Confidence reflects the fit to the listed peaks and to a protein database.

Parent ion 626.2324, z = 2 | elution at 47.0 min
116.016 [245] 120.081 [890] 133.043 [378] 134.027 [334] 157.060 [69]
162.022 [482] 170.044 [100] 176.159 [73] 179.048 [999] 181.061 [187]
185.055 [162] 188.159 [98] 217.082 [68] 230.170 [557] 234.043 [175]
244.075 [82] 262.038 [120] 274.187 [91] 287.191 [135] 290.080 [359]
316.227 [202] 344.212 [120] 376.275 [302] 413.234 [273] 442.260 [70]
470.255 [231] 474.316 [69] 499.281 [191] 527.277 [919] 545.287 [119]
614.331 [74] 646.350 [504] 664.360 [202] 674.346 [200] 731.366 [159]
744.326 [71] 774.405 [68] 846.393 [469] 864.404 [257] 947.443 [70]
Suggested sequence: [+229.1629]-GGS[+79.9663]GGFGDEC[+57.0215] (confidence 99%)
Mods: a TMT 6/10/11-plex tag on the N-terminus, phosphorylation on S3 and carbamidomethylation on C10; Chemical formula: C44[13C]4H72N12[15N]O22PS; Precursor error: +2.0 ppm; Share of listed intensity explained: 56%; Bonds covered: 3 of 9; Protein match: Basal cell adhesion molecule (BCAM, P50895)
Peak labels: 120.081 Imm-F, 133.043 Imm-C(cam), 179.048 y1, 230.170 tag ion, 287.191 b1, 290.080 y2-18, 344.212 b2, 413.234 b3-98, 470.255 b4-98, 527.277 b5-98, 674.346 b6-98, 731.366 b7-98, 846.393 b8-98

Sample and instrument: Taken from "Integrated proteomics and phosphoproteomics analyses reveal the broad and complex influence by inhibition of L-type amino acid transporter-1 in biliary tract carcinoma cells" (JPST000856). Biological source: Homo sapiens. The sample: strain: KKU-100; material: biliary tract cancer cells; extract: IMAC phosphopeptide enrichment. The protease here was trypsin. Spectra from Q Exactive.